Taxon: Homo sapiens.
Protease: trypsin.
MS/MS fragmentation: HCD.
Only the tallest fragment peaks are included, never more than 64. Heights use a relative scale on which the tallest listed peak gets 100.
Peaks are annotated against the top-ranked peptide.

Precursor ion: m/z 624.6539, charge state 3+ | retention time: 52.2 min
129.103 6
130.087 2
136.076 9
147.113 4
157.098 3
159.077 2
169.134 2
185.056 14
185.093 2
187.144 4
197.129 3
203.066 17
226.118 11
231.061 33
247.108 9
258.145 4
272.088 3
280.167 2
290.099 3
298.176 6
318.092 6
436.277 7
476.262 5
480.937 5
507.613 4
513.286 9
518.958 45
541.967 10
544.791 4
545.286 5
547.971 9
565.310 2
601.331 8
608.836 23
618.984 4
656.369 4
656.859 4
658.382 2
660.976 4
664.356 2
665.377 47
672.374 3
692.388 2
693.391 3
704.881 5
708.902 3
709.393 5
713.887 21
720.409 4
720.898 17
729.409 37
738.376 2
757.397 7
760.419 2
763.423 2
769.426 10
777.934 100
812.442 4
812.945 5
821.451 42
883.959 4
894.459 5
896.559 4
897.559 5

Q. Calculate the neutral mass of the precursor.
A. That works out to 1870.940 Da: (m/z − 1.00728) × 3.

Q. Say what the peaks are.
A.
y1	147.113
y7(2+)	436.277
y10(2+)	608.836
y11(2+)	665.377
y12(2+)	729.409
y13(2+)	777.934
y13(3+)	518.958
y14(2+)	821.451
y14(3+)	547.971
b2	231.061
b3	318.092
y1-H2O	129.103
y1-NH3	130.087
y2-H2O	258.145
y11-H2O(2+)	656.369
y11-NH3(2+)	656.859
y12-H2O(2+)	720.409
y12-NH3(2+)	720.898
y13-NH3(2+)	769.426
y14-H2O(2+)	812.442
a2	203.066
a3	290.099
parent-NH3(3+)	618.984
int. SP-CO	157.098
int. SP	185.093
int. PQ	226.118
y14-H2O(2+) isotope	812.945

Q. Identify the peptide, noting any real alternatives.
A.
#1 DDSPQLSEELRRAVEK (99%)